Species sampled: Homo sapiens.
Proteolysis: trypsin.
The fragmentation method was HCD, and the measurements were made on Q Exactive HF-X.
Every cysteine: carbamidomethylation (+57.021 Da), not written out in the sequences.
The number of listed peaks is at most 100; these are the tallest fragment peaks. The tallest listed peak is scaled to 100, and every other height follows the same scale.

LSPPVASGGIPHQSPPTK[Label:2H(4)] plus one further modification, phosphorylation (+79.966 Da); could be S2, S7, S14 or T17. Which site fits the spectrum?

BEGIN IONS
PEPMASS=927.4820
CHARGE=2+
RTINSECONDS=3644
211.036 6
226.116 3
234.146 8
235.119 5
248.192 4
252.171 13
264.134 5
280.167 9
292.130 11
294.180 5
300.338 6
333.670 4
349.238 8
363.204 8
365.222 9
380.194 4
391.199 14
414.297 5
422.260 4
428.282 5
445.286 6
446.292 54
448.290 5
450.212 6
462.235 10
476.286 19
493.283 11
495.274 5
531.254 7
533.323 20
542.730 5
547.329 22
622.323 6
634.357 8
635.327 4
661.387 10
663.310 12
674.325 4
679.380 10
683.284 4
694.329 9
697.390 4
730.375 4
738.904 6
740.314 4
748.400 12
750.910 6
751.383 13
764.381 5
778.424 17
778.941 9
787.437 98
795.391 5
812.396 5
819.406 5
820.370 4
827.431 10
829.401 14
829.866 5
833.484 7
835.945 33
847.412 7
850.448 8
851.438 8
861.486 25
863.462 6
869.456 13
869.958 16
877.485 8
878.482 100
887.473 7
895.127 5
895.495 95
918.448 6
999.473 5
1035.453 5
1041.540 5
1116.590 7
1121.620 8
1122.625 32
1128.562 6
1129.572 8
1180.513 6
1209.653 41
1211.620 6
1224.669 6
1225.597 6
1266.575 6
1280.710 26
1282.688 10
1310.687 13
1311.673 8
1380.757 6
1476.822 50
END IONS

The modification is assigned to S2: LS[Phospho]PPVASGGIPHQSPPTK[Label:2H(4)]. A fit to y16 2+ at 787.437, y12 at 1209.653 and y15 at 1476.822 is obtained with S2 and not with S7. Fits S2, not S14: y16 2+ at 787.437, y8 at 895.495 and y15 at 1476.822. Ion(s) y4 at 446.292, y16 2+ at 787.437 and y8 at 895.495: match for S2, no match for T17.

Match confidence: 99%
Fragment assignments:
mz,ion
349.238,y3
446.292,y4
533.323,y5
661.387,y6
895.495,y8
1122.625,y11
1209.653,y12
1476.822,y15
738.904,y15 2+
787.437,y16 2+
428.282,y4-H2O
877.485,y8-H2O
778.424,y16-H2O 2+
280.167,b3-H3PO4
476.286,b5-H3PO4
547.329,b6-H3PO4
634.357,b7-H3PO4
748.400,b9-H3PO4
861.486,b10-H3PO4
1310.687,b14-H3PO4
878.482,p-H3PO4 2+
235.119,PH internal
294.180,PPV internal
365.222,PPVA internal
450.212,PHQS internal